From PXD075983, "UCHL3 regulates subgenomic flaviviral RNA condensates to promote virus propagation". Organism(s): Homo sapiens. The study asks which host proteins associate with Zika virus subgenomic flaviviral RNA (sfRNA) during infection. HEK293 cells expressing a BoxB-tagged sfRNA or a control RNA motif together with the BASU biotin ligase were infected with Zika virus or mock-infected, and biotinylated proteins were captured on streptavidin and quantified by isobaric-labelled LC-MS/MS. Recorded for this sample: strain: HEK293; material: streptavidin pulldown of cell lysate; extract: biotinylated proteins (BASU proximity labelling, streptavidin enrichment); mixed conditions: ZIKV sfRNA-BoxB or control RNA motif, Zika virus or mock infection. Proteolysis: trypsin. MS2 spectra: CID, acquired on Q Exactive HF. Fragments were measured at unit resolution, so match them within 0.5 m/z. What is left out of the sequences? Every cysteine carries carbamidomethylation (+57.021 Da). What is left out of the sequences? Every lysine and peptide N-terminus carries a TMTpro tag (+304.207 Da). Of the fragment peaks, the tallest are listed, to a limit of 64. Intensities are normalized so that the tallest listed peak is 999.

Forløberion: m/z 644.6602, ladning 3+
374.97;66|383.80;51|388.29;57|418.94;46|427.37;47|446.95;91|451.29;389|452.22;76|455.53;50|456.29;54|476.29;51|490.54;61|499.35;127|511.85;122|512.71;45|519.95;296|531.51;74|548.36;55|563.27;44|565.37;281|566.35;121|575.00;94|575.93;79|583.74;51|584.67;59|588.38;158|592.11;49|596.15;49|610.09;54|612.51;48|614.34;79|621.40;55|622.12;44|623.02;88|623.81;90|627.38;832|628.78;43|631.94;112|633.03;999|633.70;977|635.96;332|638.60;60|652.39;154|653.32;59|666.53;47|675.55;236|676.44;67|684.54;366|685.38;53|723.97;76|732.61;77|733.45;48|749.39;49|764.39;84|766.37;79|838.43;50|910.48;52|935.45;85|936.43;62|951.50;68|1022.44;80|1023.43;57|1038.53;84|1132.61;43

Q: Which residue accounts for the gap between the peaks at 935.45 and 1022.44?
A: The spacing of 86.99 matches serine (S), whose residue mass is 87.03.

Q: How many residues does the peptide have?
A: The peptide is 14 residues long.

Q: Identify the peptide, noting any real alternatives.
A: GNSSNGNSGSNSNK
Match confidence: 99%
Other candidates: none

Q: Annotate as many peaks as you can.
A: y(10)-H2O(2+) = 633.03 | y(1) = 451.29 | b(12)(2+) = 684.54 | y(2) = 565.37 | b(12)-H2O(2+) = 675.55 | y(3) = 652.39 | y(7)(2+) = 499.35 | b(8)(2+) = 511.85 | y(2) isotope = 566.35 | b(11)-H2O(2+) = 631.94 | b(10)-H2O(2+) = 575.00 | b(7) = 935.45 | b(5) = 764.39 | b(8) = 1022.44 | y(4) = 766.37 | y(1) isotope = 452.22 | b(7) isotope = 936.43 | y(3) isotope = 653.32 | b(8) isotope = 1023.43 | y(2)-NH3 = 548.36 | y(6) = 910.48 | b(10)(2+) = 583.74 | b(2) = 476.29 | y(4)-NH3 = 749.39 | b(3) = 563.27

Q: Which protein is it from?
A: THO complex subunit 2 (THOC2, Q8NI27), residues 1251 to 1264.

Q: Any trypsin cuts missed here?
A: No, none.

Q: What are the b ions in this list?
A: b2, b3, b5, b7, b8, b10 and b12.

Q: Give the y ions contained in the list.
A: y1, y2, y3, y4, y6 and y7.